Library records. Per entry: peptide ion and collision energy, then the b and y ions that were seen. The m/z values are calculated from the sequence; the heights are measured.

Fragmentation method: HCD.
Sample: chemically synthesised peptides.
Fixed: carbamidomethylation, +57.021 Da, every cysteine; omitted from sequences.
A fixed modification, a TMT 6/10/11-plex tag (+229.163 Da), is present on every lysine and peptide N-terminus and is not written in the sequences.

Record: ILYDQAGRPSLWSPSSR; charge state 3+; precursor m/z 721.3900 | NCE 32
1016.516/370 (y9)
994.526/100 (b16 2+)
990.546/30 (b7)
951.010/50 (b15 2+)
933.524/40 (b6)
919.463/30 (y8)
910.458/250 (y16 2+)
862.487/70 (b5)
858.967/200 (b13 2+)
853.916/100 (y15 2+)
832.431/40 (y7)
815.451/110 (b12 2+)
772.384/50 (y14 2+)
734.429/569 (b4)
719.347/100 (y6)
714.871/999 (y13 2+)
665.869/30 (b10 2+)
650.841/30 (y12 2+)
619.402/80 (b3)
615.323/20 (y11 2+)
586.812/10 (y10 2+)
573.827/400 (b8 2+)
533.268/100 (y5)
508.762/60 (y9 2+)
456.338/150 (b2)
446.236/90 (y4)
343.254/240 (b1)
262.151/20 (y2)
175.119/210 (y1)

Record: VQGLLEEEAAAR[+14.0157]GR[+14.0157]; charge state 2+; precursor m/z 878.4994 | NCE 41
1427.760/90 (y13)
1340.726/60 (b11)
1299.702/40 (y12)
1269.689/120 (b10)
1198.652/120 (b9)
1129.596/120 (y10)
1127.615/190 (b8)
1016.512/40 (y9)
998.572/220 (b7)
887.469/90 (y8)
869.529/400 (b6)
784.436/60 (b13 2+)
758.427/40 (y7)
740.487/390 (b5)
714.384/50 (y13 2+)
629.384/80 (y6)
627.403/679 (b4)
514.319/569 (b3)
457.297/559 (b2)
329.239/999 (b1)
246.156/240 (y2)
189.135/460 (y1)

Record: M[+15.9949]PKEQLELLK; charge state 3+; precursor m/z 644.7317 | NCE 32
1101.672/71 (y7)
972.629/100 (y6)
844.570/143 (y5)
778.495/999 (y9 2+)
731.486/300 (y4)
729.968/43 (y8 2+)
722.418/71 (b8 2+)
665.876/143 (b7 2+)
602.444/328 (y3)
601.354/86 (b6 2+)
544.812/114 (b5 2+)
489.360/300 (y2)
480.783/86 (b4 2+)
377.206/228 (b1)
376.276/371 (y1)

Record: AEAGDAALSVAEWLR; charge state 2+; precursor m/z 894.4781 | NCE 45
1613.837/10 (b14)
1358.706/30 (y13)
1314.674/10 (b12)
1287.669/20 (y12)
1185.631/20 (b11)
1115.621/160 (y10)
1114.594/20 (b10)
1044.584/20 (y9)
1015.526/90 (b9)
973.547/30 (y8)
928.494/140 (b8)
860.462/40 (y7)
815.410/669 (b7)
773.430/40 (y6)
744.373/619 (b6)
673.335/999 (b5)
603.325/50 (y4)
558.308/110 (b4)
501.287/150 (b3)
474.282/280 (y3)
430.250/529 (b2)
301.207/490 (b1)
288.203/120 (y2)
175.119/809 (y1)

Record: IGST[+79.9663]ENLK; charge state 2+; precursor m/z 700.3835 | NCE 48
732.445/70 (y4)
603.403/190 (y3)
489.360/290 (y2)
487.308/200 (b3)
400.276/529 (b2)
376.276/999 (y1)
343.254/629 (b1)

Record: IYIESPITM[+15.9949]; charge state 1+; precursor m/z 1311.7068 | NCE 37
1146.661/20 (b8)
1045.613/60 (b7)
932.529/50 (b6)
835.476/450 (b5)
748.444/779 (b4)
619.402/509 (b3)
506.318/999 (b2)
477.238/50 (y4)
343.254/659 (b1)
267.101/110 (y2)
166.053/30 (y1)

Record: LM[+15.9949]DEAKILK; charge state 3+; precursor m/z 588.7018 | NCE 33
734.359/50 (b4)
711.426/110 (y8 2+)
694.915/80 (b8 2+)
638.373/110 (b7 2+)
637.908/120 (y7 2+)
605.317/250 (b3)
602.444/110 (y3)
581.831/140 (b6 2+)
580.394/999 (y6 2+)
515.873/430 (y5 2+)
490.290/20 (b2)
489.360/180 (y2)
480.355/80 (y4 2+)
376.276/280 (y1)
343.254/210 (b1)

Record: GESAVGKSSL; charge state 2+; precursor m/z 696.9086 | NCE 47
1106.625/20 (y9)
977.583/40 (y8)
890.551/30 (y7)
819.514/90 (y6)
730.393/190 (b6)
720.445/250 (y5)
673.372/320 (b5)
663.424/90 (y4)
631.361/20 (b9 2+)
587.845/20 (b8 2+)
574.303/999 (b4)
544.329/50 (b7 2+)
503.266/769 (b3)
416.234/629 (b2)
287.192/370 (b1)
219.134/20 (y2)
132.102/10 (y1)

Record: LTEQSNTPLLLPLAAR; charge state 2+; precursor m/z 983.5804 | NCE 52
1003.526/50 (b7)
963.635/50 (y9)
902.478/160 (b6)
788.435/160 (b5)
753.498/20 (y7)
701.403/320 (b4)
640.414/60 (y6)
573.345/539 (b3)
527.330/260 (y5)
444.302/480 (b2)
430.277/40 (y4)
343.254/999 (b1)
317.193/140 (y3)
246.156/140 (y2)
175.119/819 (y1)

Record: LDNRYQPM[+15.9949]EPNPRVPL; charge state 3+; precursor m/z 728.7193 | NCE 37
1392.678/50 (b9)
1165.603/70 (y10)
1019.547/70 (b6)
921.515/110 (y8)
891.489/40 (b5)
863.938/130 (y14 2+)
802.390/200 (b11 2+)
792.473/839 (y7)
728.425/270 (b4)
696.843/190 (b9 2+)
695.420/70 (y6)
647.335/10 (y11 2+)
632.321/60 (b8 2+)
583.305/70 (y10 2+)
581.377/270 (y5)
572.324/80 (b3)
558.804/60 (b7 2+)
510.277/330 (b6 2+)
484.324/10 (y4)
458.281/999 (b2)
446.248/70 (b5 2+)
396.740/40 (y7 2+)
364.716/220 (b4 2+)
343.254/160 (b1)
328.223/40 (y3)
229.155/649 (y2)